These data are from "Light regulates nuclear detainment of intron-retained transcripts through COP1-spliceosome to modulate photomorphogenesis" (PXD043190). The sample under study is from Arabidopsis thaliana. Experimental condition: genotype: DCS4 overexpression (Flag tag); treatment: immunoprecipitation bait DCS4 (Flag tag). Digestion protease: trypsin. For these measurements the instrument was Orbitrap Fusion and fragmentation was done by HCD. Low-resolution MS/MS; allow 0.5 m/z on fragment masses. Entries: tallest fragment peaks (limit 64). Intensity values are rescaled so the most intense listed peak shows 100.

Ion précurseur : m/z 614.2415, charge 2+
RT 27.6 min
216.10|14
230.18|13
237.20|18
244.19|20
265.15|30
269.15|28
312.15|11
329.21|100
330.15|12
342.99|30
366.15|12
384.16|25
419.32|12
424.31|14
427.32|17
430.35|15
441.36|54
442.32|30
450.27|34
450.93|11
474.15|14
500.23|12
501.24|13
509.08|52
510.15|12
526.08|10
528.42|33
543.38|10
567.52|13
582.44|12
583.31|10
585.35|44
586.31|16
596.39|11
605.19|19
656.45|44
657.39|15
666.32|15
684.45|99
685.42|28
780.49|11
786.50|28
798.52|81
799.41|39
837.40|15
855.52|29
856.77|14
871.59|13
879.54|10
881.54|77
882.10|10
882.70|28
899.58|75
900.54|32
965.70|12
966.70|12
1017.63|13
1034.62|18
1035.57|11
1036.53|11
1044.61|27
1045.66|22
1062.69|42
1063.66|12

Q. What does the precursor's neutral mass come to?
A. (m/z − 1.00728) × 2 = 1226.468 Da.

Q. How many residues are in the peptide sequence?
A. 11 residues long.

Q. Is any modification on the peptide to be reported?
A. Modified: yes (oxidation on M11).

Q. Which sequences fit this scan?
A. HMDGSGVNTYM[+15.9949] - high, 99%

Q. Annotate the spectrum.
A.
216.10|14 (none)
230.18|13 (none)
237.20|18 (none)
244.19|20 (none)
265.15|30 (none)
269.15|28 (b(2))
312.15|11 (none)
329.21|100 (y(2))
330.15|12 (none)
342.99|30 (none)
366.15|12 (none)
384.16|25 (b(3))
419.32|12 (none)
424.31|14 (none)
427.32|17 (none)
430.35|15 (y(3))
441.36|54 (b(4))
442.32|30 (none)
450.27|34 (none)
450.93|11 (none)
474.15|14 (none)
500.23|12 (none)
501.24|13 (none)
509.08|52 (none)
510.15|12 (none)
526.08|10 (none)
528.42|33 (b(5))
543.38|10 (none)
567.52|13 (none)
582.44|12 (none)
583.31|10 (none)
585.35|44 (b(6))
586.31|16 (b(6) 13C)
596.39|11 (none)
605.19|19 (none)
656.45|44 (none)
657.39|15 (none)
666.32|15 (none)
684.45|99 (b(7))
685.42|28 (b(7) 13C)
780.49|11 (b(8)-18)
786.50|28 (none)
798.52|81 (b(8))
799.41|39 (b(8) 13C)
837.40|15 (none)
855.52|29 (none)
856.77|14 (none)
871.59|13 (a(9))
879.54|10 (none)
881.54|77 (b(9)-18)
882.10|10 (none)
882.70|28 (none)
899.58|75 (b(9))
900.54|32 (b(9) 13C)
965.70|12 (none)
966.70|12 (none)
1017.63|13 (none)
1034.62|18 (a(10))
1035.57|11 (none)
1036.53|11 (none)
1044.61|27 (b(10)-18)
1045.66|22 (b(10)-18 13C)
1062.69|42 (b(10))
1063.66|12 (b(10) 13C)

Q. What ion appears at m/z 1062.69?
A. The ion b(10) accounts for m/z 1062.69: the first 10 residues (HMDGSGVNTY), charge 1+.

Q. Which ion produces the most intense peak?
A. Ion: y(2). m/z: 329.21. Corresponds to the last 2 residues (YM), charge 1+.

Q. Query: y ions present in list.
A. y2 and y3.

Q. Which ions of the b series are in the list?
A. b2, b3, b4, b5, b6, b7, b8, b9 and b10.